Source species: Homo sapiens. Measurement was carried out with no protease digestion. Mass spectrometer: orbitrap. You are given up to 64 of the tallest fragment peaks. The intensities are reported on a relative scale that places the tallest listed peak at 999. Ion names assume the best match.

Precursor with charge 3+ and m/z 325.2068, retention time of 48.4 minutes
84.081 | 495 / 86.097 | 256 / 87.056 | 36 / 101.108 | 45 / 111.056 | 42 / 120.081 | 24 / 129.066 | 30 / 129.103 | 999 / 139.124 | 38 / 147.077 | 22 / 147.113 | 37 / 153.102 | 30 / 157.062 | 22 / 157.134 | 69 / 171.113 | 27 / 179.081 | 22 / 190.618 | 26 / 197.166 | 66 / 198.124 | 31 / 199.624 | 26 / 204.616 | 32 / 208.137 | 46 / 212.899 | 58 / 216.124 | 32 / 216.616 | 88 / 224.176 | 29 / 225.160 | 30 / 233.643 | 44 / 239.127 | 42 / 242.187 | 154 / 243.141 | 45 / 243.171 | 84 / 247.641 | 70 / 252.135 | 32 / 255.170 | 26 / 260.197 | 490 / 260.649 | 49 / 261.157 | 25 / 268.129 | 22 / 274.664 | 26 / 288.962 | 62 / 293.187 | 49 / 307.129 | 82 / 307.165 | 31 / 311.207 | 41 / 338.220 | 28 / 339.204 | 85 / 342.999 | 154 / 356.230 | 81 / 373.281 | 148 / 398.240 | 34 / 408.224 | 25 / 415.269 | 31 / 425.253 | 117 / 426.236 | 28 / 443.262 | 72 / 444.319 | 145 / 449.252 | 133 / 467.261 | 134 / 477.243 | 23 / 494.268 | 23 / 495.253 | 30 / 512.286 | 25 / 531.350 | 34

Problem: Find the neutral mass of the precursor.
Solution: 972.599 Da [(m/z − 1.00728) × 3].

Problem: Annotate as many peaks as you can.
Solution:
y2 260.20
y3 373.28
y4 444.32
y5 531.35
b2 242.19
b3 356.23
b4 443.26
y2-NH3 243.17
b2-H2O 224.18
b2-NH3 225.16
b3-H2O 338.22
b3-NH3 339.20
b4-H2O 425.25
b4-NH3 426.24
b5-H2O 512.29
a1 101.11
a4 415.27
imm. K-NH3 84.08
imm. L/I 86.10
imm. N 87.06

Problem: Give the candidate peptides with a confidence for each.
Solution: KINSSAIKL (0.99)

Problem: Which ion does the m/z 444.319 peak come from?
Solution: m/z 444.319 = y4; the last 4 residues (AIKL), charge 1+.